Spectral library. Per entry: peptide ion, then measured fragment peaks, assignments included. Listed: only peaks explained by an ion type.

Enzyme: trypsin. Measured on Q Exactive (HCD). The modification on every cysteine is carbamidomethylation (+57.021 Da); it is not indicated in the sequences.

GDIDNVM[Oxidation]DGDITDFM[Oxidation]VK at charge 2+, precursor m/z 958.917
1) 147.113   35.7 (y1)
2) 201.123   22.2 (DI-CO internal)
3) 229.118   36.6 (DI internal)
4) 230.077   48.4 (DN internal)
5) 246.181   31.4 (y2)
6) 286.140   27.4 (b3)
7) 329.146   28.0 (DNV internal)
8) 343.162   30.1 (IDN internal)
9) 393.216   43.8 (y3)
10) 401.167   26.5 (b4)
11) 476.287   40.0 (y4-CH4SO)
12) 498.183   57.8 (b5-NH3)
13) 515.211   26.2 (b5)
14) 540.285   64.9 (y4)
15) 597.251   50.3 (b6-NH3)
16) 614.279   38.6 (b6)
17) 655.312   43.8 (y5)
18) 692.363   39.6 (y6-CH4SO)
19) 756.359   65.2 (y6)
20) 805.447   21.1 (y7-CH4SO)
21) 869.443   42.7 (y7)
22) 977.495   38.1 (y9-CH4SO)
23) 1041.492   54.5 (y9)
24) 1092.521   46.3 (y10-CH4SO)
25) 1156.520   75.3 (y10)
26) 1239.557   100.0 (y11-CH4SO)
27) 1303.555   81.6 (y11)
28) 1338.625   26.0 (y12-CH4SO)
29) 1402.615   31.4 (y12)
ID confidence: 99%